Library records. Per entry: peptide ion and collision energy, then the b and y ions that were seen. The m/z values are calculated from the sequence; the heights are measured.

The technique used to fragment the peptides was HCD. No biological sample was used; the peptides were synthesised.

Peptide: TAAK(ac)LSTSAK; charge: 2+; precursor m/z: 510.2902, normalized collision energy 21
147.1128;5.00 (y1),
173.0921;54.98 (b2),
218.1499;3.00 (y2),
244.1292;16.00 (b3),
305.1819;5.00 (y3),
388.7292;5.00 (y7(2+)),
406.2296;9.00 (y4),
414.2347;28.00 (b4),
424.2478;100.00 (y8(2+)),
459.7664;17.00 (y9(2+)),
493.2617;37.99 (y5),
527.3188;14.00 (b5),
606.3457;56.01 (y6),
614.3508;3.00 (b6),
715.3985;1.00 (b7),
776.4512;27.00 (y7),
847.4883;68.99 (y8),
873.4677;1.00 (b9),
918.5255;3.00 (y9)

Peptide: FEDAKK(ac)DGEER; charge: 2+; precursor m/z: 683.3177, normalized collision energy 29
175.1190;14.00 (y1),
277.1183;24.00 (b2),
304.1616;32.01 (y2),
392.1452;48.00 (b3),
452.2302;23.00 (y7(2+)),
463.1823;16.00 (b4),
487.7487;75.98 (y8(2+)),
490.2256;39.99 (y4),
545.2622;83.01 (y9(2+)),
591.2773;8.00 (b5),
605.2526;50.00 (y5),
609.7835;32.01 (y10(2+)),
761.3828;13.00 (b6),
775.3581;100.00 (y6),
876.4098;18.99 (b7),
903.4531;37.01 (y7),
974.4902;25.00 (y8),
1062.4739;8.00 (b9),
1089.5171;42.99 (y9),
1218.5597;3.00 (y10)

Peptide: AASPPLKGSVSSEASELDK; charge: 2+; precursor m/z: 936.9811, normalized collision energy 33
143.0815;2.00 (b2),
147.1128;9.00 (y1),
230.1135;3.00 (b3),
262.1397;15.00 (y2),
375.2238;11.00 (y3),
504.2664;3.00 (y4),
537.3031;3.00 (b6),
591.2985;9.00 (y5),
662.3356;7.00 (y6),
668.8332;3.00 (y13(2+)),
749.8728;2.00 (b16(2+)),
773.9016;7.00 (y15(2+)),
822.4280;100.00 (y16(2+)),
865.9440;13.00 (y17(2+)),
878.4102;3.00 (y8),
908.5200;3.00 (b10),
965.4422;7.00 (y9),
1208.5641;25.00 (y12),
1336.6591;10.00 (y13),
1449.7432;2.00 (y14),
1546.7959;7.00 (y15)

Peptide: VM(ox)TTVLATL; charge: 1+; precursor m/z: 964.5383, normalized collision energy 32
233.1496;10.71 (y2),
247.1111;100.00 (b2),
304.1867;5.36 (y3),
348.1588;50.00 (b3),
449.2065;73.19 (b4),
548.2748;35.72 (b5),
661.3589;12.50 (b6),
732.3961;7.14 (b7)

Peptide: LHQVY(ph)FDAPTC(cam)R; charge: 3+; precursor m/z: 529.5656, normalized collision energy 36
175.1190;18.99 (y1),
251.1503;29.00 (b2),
267.1287;36.01 (y4(2+)),
335.1496;13.00 (y2),
379.2088;39.99 (b3),
436.1973;47.00 (y3),
478.2773;31.01 (b4),
533.2501;100.00 (y4),
604.2872;25.00 (y5),
719.3141;11.00 (y6),
721.3069;35.01 (b5),
868.3753;3.00 (b6),
983.4023;17.00 (b7)

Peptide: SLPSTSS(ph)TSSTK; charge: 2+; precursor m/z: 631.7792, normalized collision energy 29
147.1128;4.00 (y1),
201.1234;8.00 (b2),
248.1605;1.00 (y2),
335.1925;1.00 (y3),
422.2245;1.00 (y4),
531.7212;100.00 (y10(2+)),
588.2632;1.00 (y11(2+)),
690.2706;1.00 (y6),
777.3026;1.00 (y7),
878.3503;5.00 (y8),
965.3823;8.00 (y9),
1062.4351;18.01 (y10)

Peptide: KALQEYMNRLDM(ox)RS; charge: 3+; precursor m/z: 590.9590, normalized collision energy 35
106.0499;8.34 (y1),
200.1394;37.51 (b2),
262.1510;12.50 (y2),
313.2234;25.00 (b3),
409.1864;100.00 (y3),
519.7446;4.17 (y8(2+)),
524.2133;4.17 (y4),
601.2762;20.83 (y9(2+)),
637.2974;8.34 (y5),
665.7975;25.00 (y10(2+)),
681.8453;25.00 (b11(2+)),
729.8268;33.34 (y11(2+)),
733.3879;4.17 (b6),
755.3630;41.66 (b12(2+)),
786.3689;54.17 (y12(2+)),
821.8875;58.34 (y13(2+))